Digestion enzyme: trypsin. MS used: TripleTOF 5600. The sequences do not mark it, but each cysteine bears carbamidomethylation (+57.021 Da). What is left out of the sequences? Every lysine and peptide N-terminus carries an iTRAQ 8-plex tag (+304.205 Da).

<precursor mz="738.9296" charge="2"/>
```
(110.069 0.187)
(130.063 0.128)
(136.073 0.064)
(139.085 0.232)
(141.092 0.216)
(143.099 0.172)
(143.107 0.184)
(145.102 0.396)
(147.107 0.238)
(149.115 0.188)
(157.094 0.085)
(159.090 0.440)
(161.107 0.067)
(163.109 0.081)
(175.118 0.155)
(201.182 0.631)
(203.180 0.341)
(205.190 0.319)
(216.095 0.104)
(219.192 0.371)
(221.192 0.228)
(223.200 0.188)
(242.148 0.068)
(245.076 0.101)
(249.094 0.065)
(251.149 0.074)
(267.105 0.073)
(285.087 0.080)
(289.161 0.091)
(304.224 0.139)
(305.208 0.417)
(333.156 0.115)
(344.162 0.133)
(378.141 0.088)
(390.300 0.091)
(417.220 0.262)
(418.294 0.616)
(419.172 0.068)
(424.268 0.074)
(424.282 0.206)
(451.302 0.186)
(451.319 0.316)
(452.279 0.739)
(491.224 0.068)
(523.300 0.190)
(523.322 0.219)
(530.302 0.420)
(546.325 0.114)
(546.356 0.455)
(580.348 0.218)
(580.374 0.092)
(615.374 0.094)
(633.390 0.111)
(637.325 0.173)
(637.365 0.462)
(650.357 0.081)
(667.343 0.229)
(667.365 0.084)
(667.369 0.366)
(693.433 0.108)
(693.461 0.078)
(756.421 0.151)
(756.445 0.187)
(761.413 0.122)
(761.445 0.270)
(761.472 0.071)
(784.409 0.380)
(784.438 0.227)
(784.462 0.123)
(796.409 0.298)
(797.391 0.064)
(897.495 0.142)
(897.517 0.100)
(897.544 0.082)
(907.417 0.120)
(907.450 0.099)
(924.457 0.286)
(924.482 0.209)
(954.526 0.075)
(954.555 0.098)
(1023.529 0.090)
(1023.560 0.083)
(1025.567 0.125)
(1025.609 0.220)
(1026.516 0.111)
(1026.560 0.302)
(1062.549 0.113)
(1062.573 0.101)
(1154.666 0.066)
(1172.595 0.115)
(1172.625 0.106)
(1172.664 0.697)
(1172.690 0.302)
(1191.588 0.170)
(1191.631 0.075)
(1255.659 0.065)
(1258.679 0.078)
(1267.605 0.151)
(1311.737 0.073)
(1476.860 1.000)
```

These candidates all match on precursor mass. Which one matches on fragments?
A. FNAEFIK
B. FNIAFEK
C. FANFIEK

Pick C, FANFIEK.

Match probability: 98%
Annotation:
424.282,a1+
451.319,y1+
452.279,b1+
523.322,b2+
637.365,b3+
693.433,y3+
784.438,b4+
897.517,b5+
954.555,y5+
1025.609,y6+
1026.560,b6+